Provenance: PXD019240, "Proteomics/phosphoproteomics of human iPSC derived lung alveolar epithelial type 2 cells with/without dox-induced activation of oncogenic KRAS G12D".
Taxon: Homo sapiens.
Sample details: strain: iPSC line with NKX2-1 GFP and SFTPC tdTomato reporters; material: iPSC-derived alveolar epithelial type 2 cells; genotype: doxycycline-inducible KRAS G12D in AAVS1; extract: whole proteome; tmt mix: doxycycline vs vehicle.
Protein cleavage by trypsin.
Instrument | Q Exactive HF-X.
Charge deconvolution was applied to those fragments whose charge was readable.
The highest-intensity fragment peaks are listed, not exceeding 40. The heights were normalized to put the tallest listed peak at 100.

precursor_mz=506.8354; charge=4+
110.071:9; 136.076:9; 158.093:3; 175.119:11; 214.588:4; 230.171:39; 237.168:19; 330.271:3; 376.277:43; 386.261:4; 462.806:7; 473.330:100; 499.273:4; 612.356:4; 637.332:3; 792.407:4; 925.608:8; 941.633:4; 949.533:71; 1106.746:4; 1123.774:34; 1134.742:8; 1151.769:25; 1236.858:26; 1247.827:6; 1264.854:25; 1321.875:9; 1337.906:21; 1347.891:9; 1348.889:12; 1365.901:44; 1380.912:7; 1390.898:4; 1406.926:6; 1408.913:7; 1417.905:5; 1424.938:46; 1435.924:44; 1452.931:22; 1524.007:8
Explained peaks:
376.277 y1 +K(tmt)
473.330 y2 +P
237.168 y2^2+
941.633 b4
1151.769 b6 +PI
1264.854 b7 +I
1365.901 b8 +T
1452.931 b9 +S
462.806 b4-17^2+
1134.742 b6-17
1247.827 b7-17
1347.891 b8-18
1123.774 a6
1236.858 a7
1337.906 a8
1424.938 a9
230.171 cleaved tag
1348.889 b8-18 isotope
Peptide call: (tmt)-TRPK(tmt)PIITSVPK(tmt)
ID confidence: 99%
Elemental formula: C85[13C]12H169N20[15N]3O22
Calculated monoisotopic mass: 2023.3126 Da
Intensity explained: 68%
Bond coverage: 7 of 11
Precursor neutral mass: 2023.312 Da